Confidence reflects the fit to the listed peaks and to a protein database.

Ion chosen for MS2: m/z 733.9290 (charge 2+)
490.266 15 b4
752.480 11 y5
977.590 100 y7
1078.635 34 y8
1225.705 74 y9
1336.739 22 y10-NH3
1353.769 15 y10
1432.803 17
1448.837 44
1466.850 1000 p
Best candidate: LQFTPQHK[+86.0368]LLR (85%)
Modified residues: hydroxyisobutyrylation on K8
Molecular formula: C68H111N19O17
Calculated monoisotopic mass: 1465.8405 Da
Precursor mass error: +2.0 ppm
Backbone bonds with an ion: 5 of 10
Measured neutral mass: 1465.843 Da
Order not shown by the fragments: P5-Q6, H7-R11

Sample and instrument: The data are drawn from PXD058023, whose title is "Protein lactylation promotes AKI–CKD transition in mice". The sample originates from Mus musculus. Experimental condition: material: kidney. The proteins underwent trypsin digestion. The instrument was timsTOF Pro. Fragments with a clear isotope pattern were recalculated as singly charged ions.